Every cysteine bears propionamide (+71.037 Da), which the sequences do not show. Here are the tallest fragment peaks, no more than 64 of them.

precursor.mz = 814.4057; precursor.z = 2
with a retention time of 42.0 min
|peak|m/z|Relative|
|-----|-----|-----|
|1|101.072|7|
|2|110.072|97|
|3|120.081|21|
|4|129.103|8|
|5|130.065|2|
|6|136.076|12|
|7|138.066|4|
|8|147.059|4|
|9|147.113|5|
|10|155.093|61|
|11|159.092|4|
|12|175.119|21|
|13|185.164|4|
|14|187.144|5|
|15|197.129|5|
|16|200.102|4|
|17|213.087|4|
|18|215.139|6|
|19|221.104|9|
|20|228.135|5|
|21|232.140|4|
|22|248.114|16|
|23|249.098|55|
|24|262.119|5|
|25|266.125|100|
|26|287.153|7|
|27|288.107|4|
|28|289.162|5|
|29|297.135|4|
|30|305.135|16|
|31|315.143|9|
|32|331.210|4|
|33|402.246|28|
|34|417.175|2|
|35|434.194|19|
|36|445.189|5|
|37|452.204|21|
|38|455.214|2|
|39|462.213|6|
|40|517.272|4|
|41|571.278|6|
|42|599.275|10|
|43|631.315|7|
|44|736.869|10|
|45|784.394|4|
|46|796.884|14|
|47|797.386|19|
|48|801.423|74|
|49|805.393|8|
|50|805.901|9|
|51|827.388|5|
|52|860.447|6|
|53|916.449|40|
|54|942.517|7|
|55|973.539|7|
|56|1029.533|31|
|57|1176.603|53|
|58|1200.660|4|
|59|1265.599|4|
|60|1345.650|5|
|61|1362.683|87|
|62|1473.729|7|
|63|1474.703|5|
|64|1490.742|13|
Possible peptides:
1. HQWFIDGLNDINR [99%]
Modified residues: none | Calculated monoisotopic mass: 1626.7903 Da | Mass error: +4.0 ppm
Matched peaks:
immonium Q	101.07
immonium H	110.07
immonium F	120.08
immonium W	159.09
y1	175.12
internal LN	228.14
b2-H2O	248.11
b2-NH3	249.10
b2	266.13
internal QW-CO	287.15
y2	289.16
internal QW	315.14
y3	402.25
b3-H2O	434.19
b3	452.20
internal QWF	462.21
y4	517.27
a4	571.28
b4	599.28
y5	631.32
y12-H2O²⁺	736.87
y7-NH3	784.39
y7	801.42
precursor-H2O²⁺	805.39
precursor-H2O²⁺ iso1	805.90
b6	827.39
y8	916.45
y9	1029.53
y10	1176.60
y11-NH3	1345.65
y11	1362.68
y12	1490.74

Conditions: Digestion: trypsin. Instrument for these spectra: Q Exactive.